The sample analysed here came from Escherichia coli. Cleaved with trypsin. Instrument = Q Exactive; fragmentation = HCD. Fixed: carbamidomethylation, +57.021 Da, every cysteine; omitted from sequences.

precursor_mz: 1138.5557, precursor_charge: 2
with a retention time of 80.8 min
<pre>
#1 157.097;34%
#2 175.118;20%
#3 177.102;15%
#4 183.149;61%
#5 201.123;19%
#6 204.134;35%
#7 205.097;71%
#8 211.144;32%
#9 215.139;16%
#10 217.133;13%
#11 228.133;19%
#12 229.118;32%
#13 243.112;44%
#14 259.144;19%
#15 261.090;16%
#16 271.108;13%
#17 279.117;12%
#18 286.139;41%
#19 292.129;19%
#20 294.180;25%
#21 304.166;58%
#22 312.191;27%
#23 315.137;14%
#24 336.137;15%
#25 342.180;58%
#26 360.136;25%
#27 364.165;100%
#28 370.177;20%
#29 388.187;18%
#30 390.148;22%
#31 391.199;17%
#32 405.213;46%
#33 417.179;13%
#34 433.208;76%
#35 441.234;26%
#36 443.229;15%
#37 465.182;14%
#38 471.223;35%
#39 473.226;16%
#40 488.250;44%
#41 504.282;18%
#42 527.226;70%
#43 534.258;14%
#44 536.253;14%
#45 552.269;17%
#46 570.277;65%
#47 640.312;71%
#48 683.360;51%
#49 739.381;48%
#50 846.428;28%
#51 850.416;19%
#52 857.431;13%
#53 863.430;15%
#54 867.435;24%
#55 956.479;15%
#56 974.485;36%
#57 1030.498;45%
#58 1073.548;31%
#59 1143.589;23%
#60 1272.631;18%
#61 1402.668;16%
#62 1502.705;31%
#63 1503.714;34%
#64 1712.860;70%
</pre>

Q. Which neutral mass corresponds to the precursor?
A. Computed: 2275.097 Da. Method: (m/z − 1.00728) × 2.

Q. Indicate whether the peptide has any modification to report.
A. No, there is none to report.

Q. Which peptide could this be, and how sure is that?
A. FGVEMPITEEIYQVLYCGK
Reliability: 99%

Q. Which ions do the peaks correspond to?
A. 364.17: y3, 433.21: b4, 640.31: y5, 205.10: b2, 527.23: y4, 1712.86: y14, 570.28: PITEE internal, 304.17: b3, 683.36: PITEEI internal, 739.38: y6, 405.21: a4, 1030.50: y8, 286.14: GVE internal, 204.13: y2, 471.22: EMPI internal, 1503.71: y12 M+1, 1502.71: y12, 312.19: PIT internal, 441.23: PITE internal, 294.18: PIT-H2O internal, 867.44: y7, 1143.59: y9, 850.42: y7-NH3, 1272.63: y10, 504.28: IYQV internal, 391.20: YQV internal, 473.23: ITEE internal, 177.10: a2, 443.23: MPIT internal, 534.26: EIYQ internal, 536.25: VLYC internal, 857.43: b8-H2O, 417.18: GVEM internal

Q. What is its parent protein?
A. Glycerol-3-phosphate dehydrogenase [NAD(P)+] (gpsA, P0A6S9), residues 300 to 318.

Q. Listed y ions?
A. y2, y3, y4, y5, y6, y7, y8, y9, y10, y12 and y14.